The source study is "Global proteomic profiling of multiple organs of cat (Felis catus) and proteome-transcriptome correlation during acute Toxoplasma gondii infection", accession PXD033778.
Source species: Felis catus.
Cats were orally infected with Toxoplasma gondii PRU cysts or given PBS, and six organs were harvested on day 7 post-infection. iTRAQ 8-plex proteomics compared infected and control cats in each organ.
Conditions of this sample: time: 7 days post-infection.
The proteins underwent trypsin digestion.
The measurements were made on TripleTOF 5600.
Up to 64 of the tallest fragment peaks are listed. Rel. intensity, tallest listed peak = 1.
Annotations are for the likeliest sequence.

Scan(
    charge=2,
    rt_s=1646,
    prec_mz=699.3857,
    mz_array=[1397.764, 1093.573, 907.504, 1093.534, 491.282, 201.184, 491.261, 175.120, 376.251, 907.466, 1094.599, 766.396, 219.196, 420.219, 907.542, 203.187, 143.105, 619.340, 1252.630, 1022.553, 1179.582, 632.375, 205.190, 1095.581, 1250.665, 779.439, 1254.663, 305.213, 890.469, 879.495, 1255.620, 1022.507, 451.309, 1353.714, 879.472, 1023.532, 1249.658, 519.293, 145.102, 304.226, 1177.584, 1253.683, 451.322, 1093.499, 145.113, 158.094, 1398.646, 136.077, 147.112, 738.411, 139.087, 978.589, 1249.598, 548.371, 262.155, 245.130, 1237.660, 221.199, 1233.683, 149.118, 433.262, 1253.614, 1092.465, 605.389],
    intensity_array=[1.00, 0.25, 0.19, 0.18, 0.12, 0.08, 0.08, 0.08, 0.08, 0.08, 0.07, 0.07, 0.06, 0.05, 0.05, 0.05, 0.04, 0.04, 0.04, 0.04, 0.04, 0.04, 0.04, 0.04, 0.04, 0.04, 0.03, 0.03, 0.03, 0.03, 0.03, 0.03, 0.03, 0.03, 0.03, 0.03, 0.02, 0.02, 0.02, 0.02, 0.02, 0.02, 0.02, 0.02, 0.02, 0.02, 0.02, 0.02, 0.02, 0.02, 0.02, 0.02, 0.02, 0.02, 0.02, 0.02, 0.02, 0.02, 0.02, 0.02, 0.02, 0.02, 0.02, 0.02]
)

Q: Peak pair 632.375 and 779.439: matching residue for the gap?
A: The gap comes to 147.064. The residue that fits is phenylalanine (F), residue mass 147.068.

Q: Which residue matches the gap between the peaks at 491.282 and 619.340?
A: Here the gap is 128.058, a match for glutamine (Q) with its residue mass of 128.059.

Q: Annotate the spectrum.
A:
  175.120 y1
  262.155 y2
  420.219 y4
  519.293 y5
  632.375 y6
  779.439 y7
  907.504 y8
  376.251 b1
  491.282 b2
  619.340 b3
  766.396 b4
  879.495 b5
  158.094 y1-NH3
  245.130 y2-NH3
  890.469 y8-NH3
  738.411 a4
  305.213 whole tag

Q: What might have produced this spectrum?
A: (itraq8)-ADQFLVGTSR - 0.99

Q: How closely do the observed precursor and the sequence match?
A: From the calculated m/z, 699.3881, an error of -3.5 ppm follows.

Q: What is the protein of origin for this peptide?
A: EMAP like 4 (EML4, A0ABI7Z535), residues 588 to 597.